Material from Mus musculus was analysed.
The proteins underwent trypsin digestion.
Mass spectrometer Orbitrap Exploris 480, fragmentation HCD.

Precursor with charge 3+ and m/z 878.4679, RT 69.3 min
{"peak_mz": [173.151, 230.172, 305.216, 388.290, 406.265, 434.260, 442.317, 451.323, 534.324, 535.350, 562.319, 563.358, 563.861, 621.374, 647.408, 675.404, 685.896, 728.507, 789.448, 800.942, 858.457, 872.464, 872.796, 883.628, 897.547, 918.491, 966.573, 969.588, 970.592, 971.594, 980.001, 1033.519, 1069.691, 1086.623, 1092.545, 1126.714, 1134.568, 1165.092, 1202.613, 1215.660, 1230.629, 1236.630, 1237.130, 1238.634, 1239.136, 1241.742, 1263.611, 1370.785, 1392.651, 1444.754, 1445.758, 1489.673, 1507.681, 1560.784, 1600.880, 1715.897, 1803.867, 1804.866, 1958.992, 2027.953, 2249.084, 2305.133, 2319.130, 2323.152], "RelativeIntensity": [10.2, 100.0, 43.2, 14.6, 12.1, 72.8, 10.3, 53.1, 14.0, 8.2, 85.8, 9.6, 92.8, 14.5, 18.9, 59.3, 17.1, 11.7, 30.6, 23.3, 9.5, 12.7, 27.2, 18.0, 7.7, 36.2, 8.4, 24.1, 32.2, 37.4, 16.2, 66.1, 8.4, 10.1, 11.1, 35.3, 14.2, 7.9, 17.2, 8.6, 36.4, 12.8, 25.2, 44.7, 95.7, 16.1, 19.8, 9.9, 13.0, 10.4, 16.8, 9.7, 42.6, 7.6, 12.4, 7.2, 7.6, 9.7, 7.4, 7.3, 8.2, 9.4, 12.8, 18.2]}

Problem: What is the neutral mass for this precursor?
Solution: 2632.382 Da, the result of (m/z minus 1.00728) times 3.

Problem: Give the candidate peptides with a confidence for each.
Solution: {"(+304.21)-EQINEDTEEDGGEK(+304.21)K(+304.21)": "very high, 99%"}

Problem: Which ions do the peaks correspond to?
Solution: 305.216 [whole tag], 406.265 [a1], 434.260 [b1], 442.317 [y2²⁺], 451.323 [y1], 534.324 [a2], 535.350 [y4²⁺], 562.319 [b2], 563.861 [y5²⁺], 621.374 [y6²⁺], 647.408 [a3], 675.404 [b3], 685.896 [y7²⁺], 789.448 [b4], 800.942 [y9²⁺], 858.457 [y10²⁺], 872.464 [precursor-H2O³⁺], 872.796 [precursor-NH3³⁺], 883.628 [y2], 918.491 [b5], 980.001 [y12²⁺], 1033.519 [b6], 1069.691 [y4], 1126.714 [y5], 1134.568 [b7], 1241.742 [y6], 1263.611 [b8], 1370.785 [y7], 1392.651 [b9], 1489.673 [b10-H2O], 1507.681 [b10], 1600.880 [y9], 1715.897 [y10], 1958.992 [y12]

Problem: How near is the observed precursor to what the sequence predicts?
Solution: From the calculated m/z, 878.4623, an error of +6.4 ppm follows.

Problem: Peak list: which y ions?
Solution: y1, y2, y4, y5, y6, y7, y9, y10 and y12.